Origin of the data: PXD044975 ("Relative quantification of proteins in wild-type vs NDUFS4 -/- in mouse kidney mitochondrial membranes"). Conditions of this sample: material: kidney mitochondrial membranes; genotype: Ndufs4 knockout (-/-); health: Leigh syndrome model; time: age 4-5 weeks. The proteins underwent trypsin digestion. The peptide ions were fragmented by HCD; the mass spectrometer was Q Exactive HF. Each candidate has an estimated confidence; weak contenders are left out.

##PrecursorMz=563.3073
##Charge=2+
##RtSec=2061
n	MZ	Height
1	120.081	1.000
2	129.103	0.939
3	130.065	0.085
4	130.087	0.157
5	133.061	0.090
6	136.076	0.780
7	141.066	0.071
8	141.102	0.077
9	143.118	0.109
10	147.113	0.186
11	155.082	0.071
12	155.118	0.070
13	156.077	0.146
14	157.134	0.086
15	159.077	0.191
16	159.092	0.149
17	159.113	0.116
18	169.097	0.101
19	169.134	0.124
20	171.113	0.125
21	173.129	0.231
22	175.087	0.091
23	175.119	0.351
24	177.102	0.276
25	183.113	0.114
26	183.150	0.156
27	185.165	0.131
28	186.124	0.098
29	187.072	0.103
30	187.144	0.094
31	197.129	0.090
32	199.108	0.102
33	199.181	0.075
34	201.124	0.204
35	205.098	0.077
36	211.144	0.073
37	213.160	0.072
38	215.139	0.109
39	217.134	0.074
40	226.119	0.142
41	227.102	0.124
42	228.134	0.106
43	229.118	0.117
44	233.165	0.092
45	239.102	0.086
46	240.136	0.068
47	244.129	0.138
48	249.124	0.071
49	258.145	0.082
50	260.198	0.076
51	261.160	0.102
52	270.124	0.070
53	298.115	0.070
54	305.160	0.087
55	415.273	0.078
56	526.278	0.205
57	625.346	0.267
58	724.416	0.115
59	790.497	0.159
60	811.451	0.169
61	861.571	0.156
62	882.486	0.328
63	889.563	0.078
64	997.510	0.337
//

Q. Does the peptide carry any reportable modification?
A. No reportable modification.

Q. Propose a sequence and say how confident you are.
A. KDASVVGFFR
Estimated confidence: secure, 99%
Other candidates: none found

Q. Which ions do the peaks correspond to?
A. 120.081 (immonium F) | 175.119 (y1) | 997.510 (y9) | 882.486 (y8) | 625.346 (y5) | 526.278 (y4) | 811.451 (y7) | 226.119 (b2-H2O) | 244.129 (b2) | 227.102 (b2-NH3) | 724.416 (y6) | 305.160 (y2-NH3) | 258.145 (internal ASV) | 240.136 (internal ASV-H2O)